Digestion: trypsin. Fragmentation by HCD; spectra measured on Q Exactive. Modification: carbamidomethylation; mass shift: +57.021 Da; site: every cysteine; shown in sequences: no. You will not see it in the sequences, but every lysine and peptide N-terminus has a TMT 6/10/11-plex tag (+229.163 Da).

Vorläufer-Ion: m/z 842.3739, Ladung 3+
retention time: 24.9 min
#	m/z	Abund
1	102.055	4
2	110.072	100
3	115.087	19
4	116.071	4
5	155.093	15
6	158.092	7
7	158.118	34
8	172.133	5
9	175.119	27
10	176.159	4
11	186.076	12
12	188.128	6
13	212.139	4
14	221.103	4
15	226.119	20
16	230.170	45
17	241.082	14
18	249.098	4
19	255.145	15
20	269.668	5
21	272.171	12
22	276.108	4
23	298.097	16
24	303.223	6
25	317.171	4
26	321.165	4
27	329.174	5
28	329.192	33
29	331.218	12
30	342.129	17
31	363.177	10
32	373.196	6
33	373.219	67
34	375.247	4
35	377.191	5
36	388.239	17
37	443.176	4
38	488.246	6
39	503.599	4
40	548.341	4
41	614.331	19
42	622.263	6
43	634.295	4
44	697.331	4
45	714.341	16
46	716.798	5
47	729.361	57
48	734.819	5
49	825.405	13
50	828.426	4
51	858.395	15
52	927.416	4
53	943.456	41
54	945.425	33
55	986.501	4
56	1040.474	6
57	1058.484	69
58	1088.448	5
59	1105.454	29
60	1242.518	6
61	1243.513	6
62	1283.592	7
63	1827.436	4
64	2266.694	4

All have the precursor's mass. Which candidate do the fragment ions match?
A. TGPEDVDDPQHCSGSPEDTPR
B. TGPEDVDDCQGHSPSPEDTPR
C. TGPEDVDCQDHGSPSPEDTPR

Result: A, TGPEDVDDPQHCSGSPEDTPR. The number of matched b and y ions is 17 for A, 12 for B and 11 for C.

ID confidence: 0.99
What each peak is:
102.06  immonium E
110.07  immonium H
158.09  y1-NH3
175.12  y1
226.12  int. PQ
230.17  whole tag
255.15  y2-NH3
272.17  y2
298.10  int. HC
303.22  a1
331.22  b1
342.13  int. PED
363.18  int. PQH
373.22  y3
388.24  b2
443.18  int. PEDT
488.25  y4
614.33  b4
714.34  y6
729.36  b5
828.43  b6
858.40  y8
927.42  y9-H2O
943.46  b7
945.43  y9
1040.47  b8-H2O
1058.48  b8
1105.45  y10
1242.52  y11
1243.51  y11 isotope
1283.59  b10